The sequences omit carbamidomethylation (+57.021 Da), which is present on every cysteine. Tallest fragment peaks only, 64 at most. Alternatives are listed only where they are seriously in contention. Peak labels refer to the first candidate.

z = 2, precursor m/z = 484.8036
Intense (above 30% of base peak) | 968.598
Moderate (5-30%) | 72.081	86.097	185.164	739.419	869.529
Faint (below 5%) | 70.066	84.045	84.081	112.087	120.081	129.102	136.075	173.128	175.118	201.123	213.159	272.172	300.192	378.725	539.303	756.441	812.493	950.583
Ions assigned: {"175.118": "y(1)", "272.172": "y(2)", "756.441": "y(6)", "378.725": "y(6) 2+", "869.529": "y(7)", "213.159": "b(2)", "300.192": "b(3)", "539.303": "y(4)-NH3", "739.419": "y(6)-NH3", "185.164": "a(2)", "968.598": "prec", "70.066": "imm(P)", "72.081": "imm(V)", "84.045": "imm(Q-NH3)", "86.097": "imm(L/I)", "112.087": "imm(R-NH3)"}
Candidates:
#1 VLSIQRPR, high
Theoretical neutral mass: 967.5927 Da
Mass error: -0.1 ppm
Bond coverage: 5 of 7
Termini: one end was not made by the enzyme
Residues whose order the peaks leave open: I4-R6

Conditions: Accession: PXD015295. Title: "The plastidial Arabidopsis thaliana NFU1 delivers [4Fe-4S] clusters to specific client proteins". Species of origin: Arabidopsis thaliana. The proteins were cleaved with trypsin. Spectrometer: Q Exactive. Fragments with a clear isotope pattern were recalculated as singly charged ions.